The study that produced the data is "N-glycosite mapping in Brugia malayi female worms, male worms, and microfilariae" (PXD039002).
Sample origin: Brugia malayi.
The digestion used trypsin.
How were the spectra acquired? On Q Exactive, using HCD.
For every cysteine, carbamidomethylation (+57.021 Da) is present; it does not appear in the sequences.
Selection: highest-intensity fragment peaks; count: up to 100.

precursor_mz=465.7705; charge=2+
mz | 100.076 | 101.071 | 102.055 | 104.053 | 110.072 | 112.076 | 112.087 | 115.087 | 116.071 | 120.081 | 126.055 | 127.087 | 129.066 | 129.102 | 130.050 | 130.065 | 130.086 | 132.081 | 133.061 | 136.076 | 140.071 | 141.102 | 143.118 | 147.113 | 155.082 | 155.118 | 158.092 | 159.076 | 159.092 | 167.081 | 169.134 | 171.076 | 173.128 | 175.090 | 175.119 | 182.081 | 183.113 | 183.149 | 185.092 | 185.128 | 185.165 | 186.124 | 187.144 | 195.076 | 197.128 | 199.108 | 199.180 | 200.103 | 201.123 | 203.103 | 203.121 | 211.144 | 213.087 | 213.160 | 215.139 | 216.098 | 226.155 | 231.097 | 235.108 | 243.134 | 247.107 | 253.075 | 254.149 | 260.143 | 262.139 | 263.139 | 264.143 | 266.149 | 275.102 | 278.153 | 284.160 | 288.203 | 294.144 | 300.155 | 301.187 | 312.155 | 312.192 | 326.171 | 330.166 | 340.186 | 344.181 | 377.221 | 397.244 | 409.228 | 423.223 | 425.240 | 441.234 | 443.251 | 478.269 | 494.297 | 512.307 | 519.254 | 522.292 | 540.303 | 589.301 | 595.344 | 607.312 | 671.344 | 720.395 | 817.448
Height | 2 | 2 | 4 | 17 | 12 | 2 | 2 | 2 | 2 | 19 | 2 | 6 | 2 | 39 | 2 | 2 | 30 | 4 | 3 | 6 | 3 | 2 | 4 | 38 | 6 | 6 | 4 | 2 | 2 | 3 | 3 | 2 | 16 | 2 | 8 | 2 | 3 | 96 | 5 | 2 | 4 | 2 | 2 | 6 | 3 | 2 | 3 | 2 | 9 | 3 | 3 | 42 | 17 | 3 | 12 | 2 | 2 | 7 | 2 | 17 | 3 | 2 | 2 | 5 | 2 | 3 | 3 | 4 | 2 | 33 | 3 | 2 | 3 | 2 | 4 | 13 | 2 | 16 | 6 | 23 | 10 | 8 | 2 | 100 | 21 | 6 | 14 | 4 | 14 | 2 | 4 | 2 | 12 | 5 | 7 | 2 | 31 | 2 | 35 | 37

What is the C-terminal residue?
K, lysine.

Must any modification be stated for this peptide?
No modification to report.

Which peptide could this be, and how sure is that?
IPIETVMK
Confidence in the match: 0.99

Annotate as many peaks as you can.
102.055 -> immonium E, 104.053 -> immonium M, 129.102 -> y_1-H2O, 130.086 -> y_1-NH3, 147.113 -> y_1, 173.128 -> int(TV-CO), 183.113 -> int(TV-H2O), 183.149 -> a_2, 201.123 -> int(TV), 203.103 -> int(ET-CO), 211.144 -> b_2, 213.087 -> int(ET-H2O), 215.139 -> int(IE-CO), 231.097 -> int(ET), 243.134 -> int(IE), 260.143 -> y_2-H2O, 278.153 -> y_2, 312.155 -> int(ETV-H2O), 326.171 -> int(IET-H2O), 330.166 -> int(ETV), 340.186 -> int(PIE), 344.181 -> int(IET), 377.221 -> y_3, 409.228 -> y_7^2, 441.234 -> int(PIET), 443.251 -> int(IETV), 478.269 -> y_4, 540.303 -> int(PIETV), 589.301 -> y_5-H2O, 607.312 -> y_5, 671.344 -> int(PIETVM), 720.395 -> y_6, 817.448 -> y_7

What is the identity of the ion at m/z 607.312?
mz=607.312; ion=y_5; description=the last 5 residues (ETVMK), charge 1+

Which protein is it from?
Uncharacterized protein (Bm17804, A0A4E9FQ33), residues 187 to 194; number of other genes with the same peptide: 9.